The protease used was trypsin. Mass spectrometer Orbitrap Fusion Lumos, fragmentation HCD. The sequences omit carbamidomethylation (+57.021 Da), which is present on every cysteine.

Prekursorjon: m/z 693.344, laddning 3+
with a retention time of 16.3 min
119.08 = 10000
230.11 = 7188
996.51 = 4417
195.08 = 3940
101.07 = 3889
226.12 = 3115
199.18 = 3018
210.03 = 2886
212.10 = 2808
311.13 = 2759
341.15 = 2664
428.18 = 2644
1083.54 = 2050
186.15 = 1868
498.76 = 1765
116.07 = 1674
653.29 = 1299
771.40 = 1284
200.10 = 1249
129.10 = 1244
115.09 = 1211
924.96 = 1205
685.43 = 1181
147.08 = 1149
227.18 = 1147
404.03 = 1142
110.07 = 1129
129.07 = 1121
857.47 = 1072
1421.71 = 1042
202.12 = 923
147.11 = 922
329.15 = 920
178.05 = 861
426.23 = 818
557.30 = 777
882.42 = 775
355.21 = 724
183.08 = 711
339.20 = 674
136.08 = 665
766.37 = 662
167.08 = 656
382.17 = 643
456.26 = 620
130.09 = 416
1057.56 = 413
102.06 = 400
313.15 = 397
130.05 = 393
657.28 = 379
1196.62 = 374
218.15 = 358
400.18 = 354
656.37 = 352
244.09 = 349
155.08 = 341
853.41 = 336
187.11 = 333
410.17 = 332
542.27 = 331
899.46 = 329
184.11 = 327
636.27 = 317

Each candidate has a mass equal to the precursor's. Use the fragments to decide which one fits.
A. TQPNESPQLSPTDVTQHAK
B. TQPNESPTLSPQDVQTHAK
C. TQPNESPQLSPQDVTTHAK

C. b and y ions matched in the spectrum: 13 for A, 8 for B and 16 for C.

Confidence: 99%
Peak labels: 101.07 Imm-Q, 102.06 Imm-E, 110.07 Imm-H, 129.10 y1-H2O, 130.09 y1-NH3, 147.11 y1, 202.12 a2, 212.10 b2-H2O, 218.15 y2, 230.11 b2, 313.15 internal SPQ, 339.20 internal PQL, 341.15 internal PNE, 355.21 y3, 426.23 internal SPQL, 428.18 internal PNES, 456.26 y4, 498.76 y9++, 542.27 y10++, 557.30 y5, 653.29 internal PNESPQ, 656.37 y6, 657.28 b6, 771.40 y7, 899.46 y8, 924.96 y17++, 996.51 y9, 1083.54 y10, 1196.62 y11